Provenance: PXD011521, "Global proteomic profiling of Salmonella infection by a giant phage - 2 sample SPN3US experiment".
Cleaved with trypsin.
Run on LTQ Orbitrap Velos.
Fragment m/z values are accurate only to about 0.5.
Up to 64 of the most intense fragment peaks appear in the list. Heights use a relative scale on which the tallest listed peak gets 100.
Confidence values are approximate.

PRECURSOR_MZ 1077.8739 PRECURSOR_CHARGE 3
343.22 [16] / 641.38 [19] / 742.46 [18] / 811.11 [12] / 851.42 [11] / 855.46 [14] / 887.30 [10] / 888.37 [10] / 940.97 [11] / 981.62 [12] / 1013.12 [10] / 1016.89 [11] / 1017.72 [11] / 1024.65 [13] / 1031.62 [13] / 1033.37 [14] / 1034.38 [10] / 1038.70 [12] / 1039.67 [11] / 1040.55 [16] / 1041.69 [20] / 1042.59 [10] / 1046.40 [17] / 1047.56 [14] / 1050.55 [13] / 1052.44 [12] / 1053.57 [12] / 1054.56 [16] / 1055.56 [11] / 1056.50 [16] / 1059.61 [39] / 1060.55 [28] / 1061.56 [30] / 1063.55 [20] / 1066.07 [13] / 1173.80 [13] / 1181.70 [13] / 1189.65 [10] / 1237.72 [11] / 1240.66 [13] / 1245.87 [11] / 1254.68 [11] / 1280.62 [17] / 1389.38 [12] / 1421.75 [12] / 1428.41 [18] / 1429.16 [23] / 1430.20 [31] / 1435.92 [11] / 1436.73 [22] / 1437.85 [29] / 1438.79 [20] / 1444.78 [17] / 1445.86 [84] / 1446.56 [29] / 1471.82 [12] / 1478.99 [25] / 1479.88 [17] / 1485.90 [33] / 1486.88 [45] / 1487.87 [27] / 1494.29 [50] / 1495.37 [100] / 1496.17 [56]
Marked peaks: nothing assigned
Top candidate: no peptide assigned
Observed mass: 3230.600 Da